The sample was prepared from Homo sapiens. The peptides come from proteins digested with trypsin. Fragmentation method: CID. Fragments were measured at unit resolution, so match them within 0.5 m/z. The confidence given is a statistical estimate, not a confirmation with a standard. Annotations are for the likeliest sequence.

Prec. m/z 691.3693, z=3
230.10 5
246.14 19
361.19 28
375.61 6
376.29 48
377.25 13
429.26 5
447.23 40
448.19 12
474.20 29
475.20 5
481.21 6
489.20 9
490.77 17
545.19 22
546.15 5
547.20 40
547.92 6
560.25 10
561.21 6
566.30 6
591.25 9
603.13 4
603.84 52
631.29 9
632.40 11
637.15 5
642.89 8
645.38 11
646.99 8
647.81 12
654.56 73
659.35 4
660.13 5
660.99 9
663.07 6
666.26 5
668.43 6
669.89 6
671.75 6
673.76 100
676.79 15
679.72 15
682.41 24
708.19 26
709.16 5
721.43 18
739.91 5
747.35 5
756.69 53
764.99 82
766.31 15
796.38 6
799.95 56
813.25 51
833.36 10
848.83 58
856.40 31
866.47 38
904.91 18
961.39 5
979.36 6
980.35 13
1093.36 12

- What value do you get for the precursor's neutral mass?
  2071.086 Da. Working: subtract the proton mass 1.00728 from the m/z, then multiply by 3.

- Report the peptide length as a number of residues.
  It has 16 residues.

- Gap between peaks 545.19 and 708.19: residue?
  A difference of 163.00 is observed; it matches tyrosine (Y), residue mass 163.06.

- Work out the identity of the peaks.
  [(246.14, "y2 +AR"), (361.19, "y3 +D"), (474.20, "y4 +L"), (545.19, "y5 +A"), (708.19, "y6 +Y"), (866.47, "y8 +TG"), (979.36, "y9 +L"), (547.20, "y10 2+ +L"), (833.36, "b5"), (980.35, "b6 +F"), (1093.36, "b7 +L"), (603.84, "b8 2+ +L"), (654.56, "b9 2+ +T"), (799.95, "b12 2+ +GYA"), (856.40, "b13 2+ +L"), (747.35, "y7-H2O"), (481.21, "y9-H2O 2+"), (668.43, "b4-H2O"), (645.38, "b9-H2O 2+"), (673.76, "b10-H2O 2+"), (904.91, "b14-H2O 2+"), (475.20, "y4 isotope"), (546.15, "y5 isotope"), (709.16, "y6 isotope")]

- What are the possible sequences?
  [TMT6plex]-EETPFFLLTGYALDAR [99%]

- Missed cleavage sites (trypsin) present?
  None present.

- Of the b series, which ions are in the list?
  b5, b6, b7, b8, b9, b12 and b13.

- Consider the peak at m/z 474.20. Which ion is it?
  The ion at m/z 474.20 is y4, corresponding to the last 4 residues (LDAR), charge 1+.

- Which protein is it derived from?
  Desmoglein-2 (DSG2, Q14126), residues 120 to 135.